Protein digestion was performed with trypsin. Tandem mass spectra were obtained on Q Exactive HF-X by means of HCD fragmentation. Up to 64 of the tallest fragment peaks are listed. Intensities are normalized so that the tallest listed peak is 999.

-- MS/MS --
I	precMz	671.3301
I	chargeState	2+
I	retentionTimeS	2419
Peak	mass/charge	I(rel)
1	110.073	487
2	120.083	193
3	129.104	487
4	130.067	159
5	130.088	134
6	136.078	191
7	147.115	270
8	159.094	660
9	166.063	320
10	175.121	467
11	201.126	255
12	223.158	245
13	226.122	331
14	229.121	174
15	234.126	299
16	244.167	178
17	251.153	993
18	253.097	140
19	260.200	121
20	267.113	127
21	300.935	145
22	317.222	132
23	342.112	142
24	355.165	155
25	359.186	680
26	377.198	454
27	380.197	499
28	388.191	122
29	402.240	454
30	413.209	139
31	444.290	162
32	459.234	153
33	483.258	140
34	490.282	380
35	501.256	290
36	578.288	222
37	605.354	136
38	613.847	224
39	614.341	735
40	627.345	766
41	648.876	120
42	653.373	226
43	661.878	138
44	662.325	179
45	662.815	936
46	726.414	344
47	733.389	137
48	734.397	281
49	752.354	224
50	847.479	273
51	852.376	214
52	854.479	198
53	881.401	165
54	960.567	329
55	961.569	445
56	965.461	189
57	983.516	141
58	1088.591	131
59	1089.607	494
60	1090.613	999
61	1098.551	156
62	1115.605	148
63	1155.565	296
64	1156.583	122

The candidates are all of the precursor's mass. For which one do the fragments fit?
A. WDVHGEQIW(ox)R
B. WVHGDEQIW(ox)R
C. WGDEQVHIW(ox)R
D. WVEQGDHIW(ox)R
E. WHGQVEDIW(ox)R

Candidate C: WGDEQVHIW(ox)R. Number of matched b and y ions: 7 for A, 7 for B, 12 for C, 8 for D and 7 for E.

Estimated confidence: very likely
Matched peaks:
175.121  y1
377.198  y2
490.282  y3
627.345  y4
726.414  y5
854.479  y6
983.516  y7
1098.551  y8
1155.565  y9
578.288  y9++
852.376  b7
965.461  b8
359.186  y2-H2O
483.258  y7-H2O++
662.325  parent-H2O++
662.815  parent-NH3++
110.073  imm. H
159.094  imm. W